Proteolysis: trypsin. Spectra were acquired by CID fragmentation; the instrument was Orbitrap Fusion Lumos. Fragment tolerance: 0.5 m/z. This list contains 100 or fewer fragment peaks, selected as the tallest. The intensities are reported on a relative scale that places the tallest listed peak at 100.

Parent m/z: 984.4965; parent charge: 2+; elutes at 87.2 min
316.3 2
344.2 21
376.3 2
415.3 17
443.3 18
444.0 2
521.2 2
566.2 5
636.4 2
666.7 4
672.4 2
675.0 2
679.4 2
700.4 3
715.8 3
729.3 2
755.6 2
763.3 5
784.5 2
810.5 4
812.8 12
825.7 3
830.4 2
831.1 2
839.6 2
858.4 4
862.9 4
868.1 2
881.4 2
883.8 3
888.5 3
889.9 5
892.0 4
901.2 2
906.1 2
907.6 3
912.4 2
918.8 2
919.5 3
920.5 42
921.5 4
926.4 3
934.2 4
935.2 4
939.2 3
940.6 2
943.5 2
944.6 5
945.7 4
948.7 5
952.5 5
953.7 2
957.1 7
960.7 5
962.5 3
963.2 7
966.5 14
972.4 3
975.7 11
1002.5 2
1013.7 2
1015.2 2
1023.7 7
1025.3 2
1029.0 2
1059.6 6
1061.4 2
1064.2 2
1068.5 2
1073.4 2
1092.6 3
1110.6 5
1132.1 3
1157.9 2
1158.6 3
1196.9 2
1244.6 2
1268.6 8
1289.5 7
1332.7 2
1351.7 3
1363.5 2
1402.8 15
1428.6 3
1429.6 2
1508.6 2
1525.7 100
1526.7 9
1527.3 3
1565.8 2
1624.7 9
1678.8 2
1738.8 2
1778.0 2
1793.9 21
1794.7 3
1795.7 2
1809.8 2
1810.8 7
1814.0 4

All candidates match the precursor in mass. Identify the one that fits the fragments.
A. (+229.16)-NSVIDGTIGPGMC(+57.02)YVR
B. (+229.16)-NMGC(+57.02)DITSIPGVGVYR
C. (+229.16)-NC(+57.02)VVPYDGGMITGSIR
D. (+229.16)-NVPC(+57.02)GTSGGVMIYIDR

(D)
Matches (b and y ions) = 5 for A, 5 for B, 5 for C and 25 for D.

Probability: 99%
Interpreted peaks: 316.3 is a1; 344.2 is b1; 415.3 is a2; 443.3 is b2; 566.2 is y4; 672.4 is a4; 679.4 is y5; 700.4 is b4; 810.5 is y6; 812.8 is y15²⁺; 858.4 is b6; 966.5 is y8; 975.7 is precursor-H2O²⁺; 1002.5 is b8; 1023.7 is y9; 1059.6 is b9; 1092.6 is y10-H2O; 1110.6 is y10; 1158.6 is b10; 1268.6 is y12; 1289.5 is b11; 1402.8 is b12; 1428.6 is y13; 1429.6 is y13 M+1; 1525.7 is y14; 1526.7 is y14 M+1; 1565.8 is b13; 1624.7 is y15; 1793.9 is b15; 1794.7 is b15 M+1